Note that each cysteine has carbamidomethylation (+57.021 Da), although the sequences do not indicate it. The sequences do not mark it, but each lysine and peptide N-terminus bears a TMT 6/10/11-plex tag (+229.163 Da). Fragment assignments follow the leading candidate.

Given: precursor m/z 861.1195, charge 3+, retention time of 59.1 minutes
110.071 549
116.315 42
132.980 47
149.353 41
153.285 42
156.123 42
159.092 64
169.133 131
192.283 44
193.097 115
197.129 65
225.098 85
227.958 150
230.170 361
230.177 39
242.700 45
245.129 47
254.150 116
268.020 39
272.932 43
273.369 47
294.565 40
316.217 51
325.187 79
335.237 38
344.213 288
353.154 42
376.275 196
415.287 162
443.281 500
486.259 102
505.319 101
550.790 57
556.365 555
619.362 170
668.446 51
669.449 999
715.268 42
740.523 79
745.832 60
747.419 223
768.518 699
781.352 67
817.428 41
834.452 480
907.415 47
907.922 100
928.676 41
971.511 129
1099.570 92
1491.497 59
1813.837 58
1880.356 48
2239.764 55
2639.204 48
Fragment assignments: 376.275 y1+ +K; 505.319 y2+ +E; 619.362 y3+ +N; 747.419 y4+ +Q; 834.452 y5+ +S; 971.511 y6+ +H; 486.259 y6++; 1099.570 y8+ +GA; 1813.837 y15+; 907.415 y15++; 344.213 b1+ +N; 443.281 b2+ +V; 556.365 b3+ +I; 669.449 b4+ +L; 768.518 b5+ +V; 817.428 y5-NH3+; 316.217 a1+; 415.287 a2+; 740.523 a5+; 169.133 int(VP-CO); 197.129 int(VP); 225.098 int(HS); 254.150 int(PVG); 325.187 int(PVGA); 353.154 int(HSQ); 110.071 H immonium; 230.170 cleaved tag; 907.922 y15++ M+1
Putative peptide: NVILVPVGACDDGAHSQNEK
Match confidence: almost certain
Modifications: only the fixed ones | Molecular formula: C104[13C]8H183N29[15N]2O36S | Error: -0.2 ppm | Intensity explained: 82% | Cleavages seen: 12 of 19 | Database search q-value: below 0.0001 | Precursor neutral mass: 2580.337 Da | Stretches of unproven order: P6-D12, G13-A14

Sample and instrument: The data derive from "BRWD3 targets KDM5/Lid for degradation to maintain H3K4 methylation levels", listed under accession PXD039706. Derived from Drosophila melanogaster. Digestion: trypsin. MS/MS on Orbitrap Fusion, fragmentation by HCD.